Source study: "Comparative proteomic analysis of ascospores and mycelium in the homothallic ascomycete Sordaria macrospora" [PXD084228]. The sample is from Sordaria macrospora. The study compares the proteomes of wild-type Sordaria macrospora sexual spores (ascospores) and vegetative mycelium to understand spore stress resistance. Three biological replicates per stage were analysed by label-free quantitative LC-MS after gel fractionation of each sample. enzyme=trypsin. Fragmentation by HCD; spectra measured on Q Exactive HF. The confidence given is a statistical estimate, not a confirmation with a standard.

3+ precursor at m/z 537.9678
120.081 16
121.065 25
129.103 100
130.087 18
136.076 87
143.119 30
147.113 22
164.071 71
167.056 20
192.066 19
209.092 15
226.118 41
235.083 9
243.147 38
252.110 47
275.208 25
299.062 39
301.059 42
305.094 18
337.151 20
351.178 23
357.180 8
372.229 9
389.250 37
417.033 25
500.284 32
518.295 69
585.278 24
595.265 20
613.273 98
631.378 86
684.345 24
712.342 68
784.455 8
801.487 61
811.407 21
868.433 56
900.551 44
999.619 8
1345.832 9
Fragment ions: y1-H2O at 129.103; y1-NH3 at 130.087; immonium Y at 136.076; y1 at 147.113; a1 at 164.071; b1 at 192.066; internal NK at 243.147; internal NH at 252.110; y2 at 275.208; internal NHV at 351.178; internal IEN at 357.180; y3-NH3 at 372.229; y3 at 389.250; y4-H2O at 500.284; y4 at 518.295; a5 at 585.278; b5-H2O at 595.265; b5 at 613.273; y5 at 631.378; a6 at 684.345; b6 at 712.342; y7-NH3 at 784.455; y7 at 801.487; b7 at 811.407; b8 at 868.433; y8 at 900.551; y9 at 999.619
Match: [+27.9949]-YGLNHVVGLIENKK
Certainty: good
Formula: C73H118N20O21; Precursor error: +2.2 ppm; Backbone bonds with an ion: 10 of 13; Protein match: 60S ribosomal protein L8 (SMACR_03419, A0A8S8ZCL8); Location: 137-150; Taxon: Sordaria macrospora; Observed mass: 1610.882 Da; Residues the ladder does not order: G2-H5